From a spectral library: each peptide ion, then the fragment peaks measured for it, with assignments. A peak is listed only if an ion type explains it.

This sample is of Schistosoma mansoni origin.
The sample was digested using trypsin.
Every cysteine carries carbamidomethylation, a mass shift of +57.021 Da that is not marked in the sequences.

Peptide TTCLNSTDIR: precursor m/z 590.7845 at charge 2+
86.097 79 imm. L/I
133.043 53 imm. C(cam)
175.108 33 a2
175.119 48 y1
203.102 8 b2
288.203 98 y2
504.275 8 y4
688.324 8 y6-NH3
705.352 100 y6
818.439 79 y7
978.462 88 y8
Match probability: 0.99

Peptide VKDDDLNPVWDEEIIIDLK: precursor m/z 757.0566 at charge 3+
159.090 41 imm. W
169.134 29 int. PV-CO
197.128 8 int. PV
200.139 3 int. LN-CO
201.124 3 int. DL-CO
212.103 4 int. NP
228.133 3 int. LN
229.118 3 int. DL
242.186 3 y2-H2O
245.076 4 int. DE
260.196 27 y2
302.114 5 int. WD
325.188 2 b3-H2O
342.201 6 int. IID
346.087 4 int. DDD
374.120 10 int. DEE
375.224 15 y3
455.287 3 int. IIID
458.226 2 b4
487.204 13 int. DEEI
488.309 20 y4
560.197 5 int. WDEE
573.252 5 b5
601.392 20 y5
686.334 8 b6
714.477 11 y6
783.354 12 b7-NH3
800.377 100 b7
843.517 5 y7
972.556 12 y8
996.497 13 b9
1087.598 19 y9
1273.670 53 y10
Match probability: 0.99